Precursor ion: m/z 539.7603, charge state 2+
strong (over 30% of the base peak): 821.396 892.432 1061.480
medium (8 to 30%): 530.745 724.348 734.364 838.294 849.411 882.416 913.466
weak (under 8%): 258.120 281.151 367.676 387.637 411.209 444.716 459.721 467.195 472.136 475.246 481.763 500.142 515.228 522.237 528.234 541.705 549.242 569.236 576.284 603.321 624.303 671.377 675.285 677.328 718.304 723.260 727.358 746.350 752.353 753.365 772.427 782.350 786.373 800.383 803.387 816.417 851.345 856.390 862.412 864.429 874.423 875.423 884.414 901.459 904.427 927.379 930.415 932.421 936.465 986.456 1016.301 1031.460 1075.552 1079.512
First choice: WASGTTNVDK
Est. probability: 99%
Modifications: none; Elemental formula: C46H71N13O17; Monoisotopic mass: 1077.5091 Da; Explained intensity: 45%; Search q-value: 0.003; Taxon: Periconia digitata; Observed mass: 1077.506 Da; Peptide ends: one end was not made by the enzyme; Residues whose order the peaks leave open: G4-T6, V8-D9
Interpreted peaks: 821.396 (y8), 892.432 (y9), 734.364 (y7), 530.745 (prec-H2O²⁺), 803.387 (y8-H2O), 932.421 (b9), 258.120 (b2), 875.423 (y9-NH3), 475.246 (y4), 718.304 (b7), 874.423 (y9-H2O), 411.209 (y8²⁺)

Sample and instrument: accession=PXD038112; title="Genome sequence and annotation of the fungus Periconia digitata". Taxon: Periconia digitata. Peptides were generated by digestion with trypsin. Analysis was carried out on timsTOF Pro.